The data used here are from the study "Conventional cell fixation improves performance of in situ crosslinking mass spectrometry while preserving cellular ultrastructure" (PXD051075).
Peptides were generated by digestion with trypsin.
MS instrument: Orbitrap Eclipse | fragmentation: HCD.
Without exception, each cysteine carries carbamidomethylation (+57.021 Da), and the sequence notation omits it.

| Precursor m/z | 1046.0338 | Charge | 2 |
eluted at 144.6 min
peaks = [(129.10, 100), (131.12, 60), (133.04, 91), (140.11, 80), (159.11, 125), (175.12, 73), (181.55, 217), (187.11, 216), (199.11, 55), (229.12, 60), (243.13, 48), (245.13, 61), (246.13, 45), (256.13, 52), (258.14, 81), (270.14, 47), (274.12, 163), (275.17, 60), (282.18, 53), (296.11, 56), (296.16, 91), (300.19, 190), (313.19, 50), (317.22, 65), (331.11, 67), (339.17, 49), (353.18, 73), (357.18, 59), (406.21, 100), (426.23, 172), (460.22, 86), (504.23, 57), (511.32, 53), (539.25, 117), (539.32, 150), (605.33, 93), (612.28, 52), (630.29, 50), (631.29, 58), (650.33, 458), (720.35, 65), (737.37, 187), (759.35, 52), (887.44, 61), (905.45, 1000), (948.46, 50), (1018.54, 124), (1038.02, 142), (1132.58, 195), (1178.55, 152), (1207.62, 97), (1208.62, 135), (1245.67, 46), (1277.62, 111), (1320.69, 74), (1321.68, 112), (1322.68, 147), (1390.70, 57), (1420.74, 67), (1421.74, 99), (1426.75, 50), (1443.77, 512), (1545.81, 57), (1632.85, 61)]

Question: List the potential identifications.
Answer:
1. SVLCSTPTINIPASPFMQK 99%

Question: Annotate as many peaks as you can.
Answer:
mz,ion
129.10,y1-H2O
133.04,imm C(cam)
159.11,a2
187.11,b2
199.11,int. TP
245.13,int. PF
246.13,int. LC-CO
256.13,int. PAS
258.14,y2-NH3
274.12,int. LC
275.17,y2
282.18,b3-H2O
300.19,b3
353.18,int. PASP
406.21,y3
426.23,int. PTIN
460.22,b4
504.23,int. PFMQ
539.32,int. PTINI
630.29,b6-H2O
631.29,int. PASPFM
650.33,y5
737.37,y6
887.44,y8-H2O
905.45,y8
1018.54,y9
1132.58,y10
1245.67,y11
1426.75,y13-NH3
1443.77,y13

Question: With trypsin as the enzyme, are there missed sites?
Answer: There are none.

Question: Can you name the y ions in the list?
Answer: y2, y3, y5, y6, y8, y9, y10, y11 and y13.